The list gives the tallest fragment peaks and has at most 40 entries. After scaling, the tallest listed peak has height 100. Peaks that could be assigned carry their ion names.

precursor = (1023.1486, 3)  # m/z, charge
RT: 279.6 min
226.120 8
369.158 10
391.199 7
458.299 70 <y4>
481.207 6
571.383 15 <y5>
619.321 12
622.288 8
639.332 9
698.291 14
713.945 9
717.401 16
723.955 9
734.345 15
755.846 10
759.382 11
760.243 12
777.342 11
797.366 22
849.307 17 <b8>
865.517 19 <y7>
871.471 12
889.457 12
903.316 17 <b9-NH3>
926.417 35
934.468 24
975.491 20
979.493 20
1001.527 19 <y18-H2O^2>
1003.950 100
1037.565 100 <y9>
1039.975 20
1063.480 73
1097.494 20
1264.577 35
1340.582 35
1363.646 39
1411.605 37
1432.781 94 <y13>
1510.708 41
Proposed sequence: QSAC(cam)SEDAAQTLEEDPQGLGDFFLPTLK
Posterior probability: 0.60
Runners-up: none found
Neutral mass: 3066.424 Da

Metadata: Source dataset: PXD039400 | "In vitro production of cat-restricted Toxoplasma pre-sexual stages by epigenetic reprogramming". The study covers Homo sapiens and Toxoplasma gondii RH. Sample details: strain: RH AP2XII-1 mAID / AP2XI-2 mAID; material: infected human foreskin fibroblast cells; genotype: AP2XII-1 and AP2XI-2 conditional double knockdown (auxin-inducible degron); treatment: indole-3-acetic acid (AP2 depletion); time: 48 h; medium: DMEM with 10% fetal bovine serum. Proteins were proteolysed with trypsin. The spectra were recorded on Q Exactive HF.